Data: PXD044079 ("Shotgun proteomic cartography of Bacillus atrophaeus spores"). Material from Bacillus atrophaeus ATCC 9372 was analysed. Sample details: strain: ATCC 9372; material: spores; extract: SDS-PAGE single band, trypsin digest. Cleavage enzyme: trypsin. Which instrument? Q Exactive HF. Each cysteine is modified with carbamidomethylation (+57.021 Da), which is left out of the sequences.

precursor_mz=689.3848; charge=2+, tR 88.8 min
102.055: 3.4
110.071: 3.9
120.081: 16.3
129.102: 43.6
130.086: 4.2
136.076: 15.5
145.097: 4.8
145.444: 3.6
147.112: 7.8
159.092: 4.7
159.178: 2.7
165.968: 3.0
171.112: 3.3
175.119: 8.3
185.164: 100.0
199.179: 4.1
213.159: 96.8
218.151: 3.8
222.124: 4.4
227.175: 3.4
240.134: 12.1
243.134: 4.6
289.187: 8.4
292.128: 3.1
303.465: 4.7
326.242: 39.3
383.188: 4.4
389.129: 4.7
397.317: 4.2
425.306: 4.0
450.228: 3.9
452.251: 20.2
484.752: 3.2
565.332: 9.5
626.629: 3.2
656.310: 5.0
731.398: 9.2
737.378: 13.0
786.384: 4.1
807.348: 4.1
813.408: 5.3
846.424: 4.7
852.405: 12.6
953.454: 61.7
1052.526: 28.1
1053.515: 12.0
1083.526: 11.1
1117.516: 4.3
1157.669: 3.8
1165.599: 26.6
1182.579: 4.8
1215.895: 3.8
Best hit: VILVTDGDIYAAK (99%)
Modifications: none
Precursor error: -0.1 ppm
Matched intensity: 75%
Cleavages seen: 10 of 12
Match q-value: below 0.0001
Protein's organism: Bacillus atrophaeus
Precursor neutral mass: 1376.755 Da
Annotated peaks: 129.10: y1-H2O, 130.09: y1-NH3, 136.08: immonium Y, 147.11: y1, 185.16: a2, 199.18: internal IL-CO, 213.16: b2, 218.15: y2, 227.18: internal IL, 289.19: y3, 326.24: b3, 389.13: internal TDGD, 397.32: a4, 425.31: b4, 452.25: y4, 565.33: y5, 737.38: y7, 852.41: y8, 953.45: y9, 1052.53: y10, 1165.60: y11